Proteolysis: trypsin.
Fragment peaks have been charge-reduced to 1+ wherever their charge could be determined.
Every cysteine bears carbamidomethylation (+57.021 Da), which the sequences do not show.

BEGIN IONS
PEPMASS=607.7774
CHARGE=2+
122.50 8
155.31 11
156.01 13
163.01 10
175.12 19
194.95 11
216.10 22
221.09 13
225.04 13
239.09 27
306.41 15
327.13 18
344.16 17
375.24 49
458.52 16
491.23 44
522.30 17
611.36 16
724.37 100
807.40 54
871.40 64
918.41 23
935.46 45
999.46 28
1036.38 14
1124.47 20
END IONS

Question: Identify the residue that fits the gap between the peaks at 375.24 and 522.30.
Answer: Difference 147.06, in line with phenylalanine (F) (residue mass 147.07).

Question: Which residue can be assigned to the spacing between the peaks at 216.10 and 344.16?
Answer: With a residue mass of 128.06, glutamine (Q) matches the gap of 128.06.

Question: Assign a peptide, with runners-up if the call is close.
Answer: TNQM(ox)DSFTVR (0.99)

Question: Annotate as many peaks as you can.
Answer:
175.12,y1
216.10,b2
327.13,b3-NH3
344.16,b3
375.24,y3
491.23,y8-H2O++
522.30,y4
724.37,y6
807.40,y7-CH4SO
871.40,y7
935.46,y8-CH4SO
999.46,y8

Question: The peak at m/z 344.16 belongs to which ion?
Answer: The ion observed at m/z 344.16 is b3. It represents the first 3 residues (TNQ), charge 1+.

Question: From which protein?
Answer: Interaptin-like (LOC113497557, A0A7E5VX85, Trichoplusia ni), residues 958 to 967.

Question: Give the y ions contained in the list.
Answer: y1, y3, y4, y6, y7 and y8.

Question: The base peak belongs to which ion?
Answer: The annotation at m/z 724.37 is y6, which stands for the last 6 residues (DSFTVR), charge 1+.